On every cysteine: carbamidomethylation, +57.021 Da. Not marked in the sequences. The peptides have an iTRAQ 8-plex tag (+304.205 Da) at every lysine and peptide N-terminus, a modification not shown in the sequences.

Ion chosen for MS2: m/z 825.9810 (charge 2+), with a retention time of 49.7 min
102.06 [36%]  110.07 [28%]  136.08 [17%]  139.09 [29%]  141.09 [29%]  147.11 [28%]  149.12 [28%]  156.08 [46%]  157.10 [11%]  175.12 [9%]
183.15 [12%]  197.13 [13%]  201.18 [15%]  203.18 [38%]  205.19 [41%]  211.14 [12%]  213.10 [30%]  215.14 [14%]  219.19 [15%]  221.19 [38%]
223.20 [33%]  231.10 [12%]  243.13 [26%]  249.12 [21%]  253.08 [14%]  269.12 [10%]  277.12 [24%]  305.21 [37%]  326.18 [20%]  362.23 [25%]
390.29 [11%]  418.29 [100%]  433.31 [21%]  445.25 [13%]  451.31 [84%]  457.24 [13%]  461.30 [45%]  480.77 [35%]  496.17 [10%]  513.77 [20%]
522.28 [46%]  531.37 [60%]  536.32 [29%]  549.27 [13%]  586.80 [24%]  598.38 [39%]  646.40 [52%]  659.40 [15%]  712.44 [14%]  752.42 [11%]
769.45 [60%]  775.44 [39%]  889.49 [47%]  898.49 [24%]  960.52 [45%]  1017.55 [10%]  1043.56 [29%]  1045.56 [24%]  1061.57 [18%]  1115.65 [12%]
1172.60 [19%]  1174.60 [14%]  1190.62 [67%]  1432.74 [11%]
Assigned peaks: y1 = 156.08 | y2 = 213.10 | y3 = 326.18 | y5 = 536.32 | b1 = 362.23 | b2 = 461.30 | b4 = 659.40 | b8 = 1115.65 | a2 = 433.31 | immonium H = 110.07 | immonium Y = 136.08
Interpretation: GVPTPPYVPILGH (0.99)
Modifications: only the fixed ones; Molecular formula: C72[13C]7H123N18[15N]O19; Calculated mass: 1649.9448 Da; Bonds covered: 7 of 12; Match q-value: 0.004; Neutral mass: 1649.947 Da; Order not shown by the fragments: P3-T4, P5-V8, P9-I10

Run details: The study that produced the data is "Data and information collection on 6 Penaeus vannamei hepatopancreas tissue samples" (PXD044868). The sample analysed here came from Penaeus vannamei. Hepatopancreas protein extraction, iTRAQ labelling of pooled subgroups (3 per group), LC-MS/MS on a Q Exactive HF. The digesting enzyme was trypsin. The mass spectrometer was Q Exactive HF.